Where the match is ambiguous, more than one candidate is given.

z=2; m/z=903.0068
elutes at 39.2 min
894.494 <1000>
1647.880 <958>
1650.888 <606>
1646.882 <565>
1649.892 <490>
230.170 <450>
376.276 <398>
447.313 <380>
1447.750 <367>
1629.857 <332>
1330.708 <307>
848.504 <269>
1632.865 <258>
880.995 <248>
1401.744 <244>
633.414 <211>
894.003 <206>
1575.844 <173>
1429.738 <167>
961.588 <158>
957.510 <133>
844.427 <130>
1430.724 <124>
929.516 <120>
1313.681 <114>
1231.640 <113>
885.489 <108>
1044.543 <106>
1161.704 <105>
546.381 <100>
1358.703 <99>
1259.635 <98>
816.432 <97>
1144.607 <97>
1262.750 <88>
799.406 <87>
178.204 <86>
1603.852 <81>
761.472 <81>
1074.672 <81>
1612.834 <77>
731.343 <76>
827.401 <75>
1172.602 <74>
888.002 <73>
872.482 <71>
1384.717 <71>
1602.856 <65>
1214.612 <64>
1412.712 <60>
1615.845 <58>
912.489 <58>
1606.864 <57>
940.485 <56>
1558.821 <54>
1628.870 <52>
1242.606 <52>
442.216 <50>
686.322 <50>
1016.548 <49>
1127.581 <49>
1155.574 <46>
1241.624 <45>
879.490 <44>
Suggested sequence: RGNNTTSLLSQSVAK(+229.16)
How sure: 99%
PTMs: a TMT 6/10/11-plex tag on K15; Formula: C72[13C]4H134N23[15N]O26; Monoisotopic mass: 1804.0006 Da; Bonds covered: 11 of 14; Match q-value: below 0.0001; Organism: Mus musculus; Precursor neutral mass: 1803.999 Da; Order not shown by the fragments: R1-N4
Labelled peaks: 230.17 = cleaved tag | 376.28 = y1 | 442.22 = b4 | 447.31 = y2 | 546.38 = y3 | 633.41 = y4 | 731.34 = b7 | 761.47 = y5 | 816.43 = a8 | 827.40 = b8-NH3 | 844.43 = b8 | 848.50 = y6 | 894.00 = p-H2O++ | 894.49 = p-NH3++ | 929.52 = a9 | 940.49 = b9-NH3 | 957.51 = b9 | 961.59 = y7 | 1016.55 = a10 | 1044.54 = b10 | 1074.67 = y8 | 1144.61 = a11 | 1155.57 = b11-NH3 | 1161.70 = y9 | 1172.60 = b11 | 1231.64 = a12 | 1241.62 = b12-H2O | 1242.61 = b12-NH3 | 1259.64 = b12 | 1262.75 = y10 | 1330.71 = a13 | 1358.70 = b13 | 1401.74 = a14 | 1412.71 = b14-NH3 | 1429.74 = b14

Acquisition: Sample origin: Mus musculus. Experimental condition: run type: fraction series; material: liver; genotype: Hlcs floxed; time: 24 h fasted; tmt mix: eGFP-injected control and iCre-injected Hlcs liver knockout; fraction: 14. Proteolytic enzyme: trypsin. Peptides were fragmented with HCD and the spectra were recorded on Orbitrap Fusion Lumos.